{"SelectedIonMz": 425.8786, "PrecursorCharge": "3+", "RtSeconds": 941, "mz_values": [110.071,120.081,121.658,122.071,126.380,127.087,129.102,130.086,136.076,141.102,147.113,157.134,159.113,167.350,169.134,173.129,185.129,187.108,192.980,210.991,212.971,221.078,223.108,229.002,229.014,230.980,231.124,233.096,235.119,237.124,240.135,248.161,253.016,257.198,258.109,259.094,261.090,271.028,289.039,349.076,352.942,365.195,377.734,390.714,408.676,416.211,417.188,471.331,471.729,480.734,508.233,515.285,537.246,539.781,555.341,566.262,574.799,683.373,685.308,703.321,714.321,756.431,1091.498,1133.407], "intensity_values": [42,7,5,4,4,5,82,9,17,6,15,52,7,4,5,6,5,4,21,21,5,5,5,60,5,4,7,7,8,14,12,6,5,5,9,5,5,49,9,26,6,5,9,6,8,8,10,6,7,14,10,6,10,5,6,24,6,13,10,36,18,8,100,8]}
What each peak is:
147.113,y1
566.262,y5
703.321,y6
416.211,y7++
480.734,y8++
1091.498,y9
185.129,b2
129.102,y1-H2O
130.086,y1-NH3
685.308,y6-H2O
471.729,y8-H2O++
537.246,y9-H2O++
157.134,a2
110.071,imm(H)
Call: AIMEKHSMSNK
Conf.: very strong, 99%
Intensity explained: 45%
Cleavages seen: 6 of 10
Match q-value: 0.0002
Source protein: StAR-related lipid transfer protein 13 (STARD13, Q9Y3M8)
Position in protein: 626-636
Organism: Homo sapiens
Stretches of unproven order: A1-I2, S7-N10

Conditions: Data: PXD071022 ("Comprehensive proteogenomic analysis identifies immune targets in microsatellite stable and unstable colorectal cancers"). The biological material was derived from Homo sapiens. Data were acquired on peptides that had not been treated with a protease. Recorded on Orbitrap Ascend.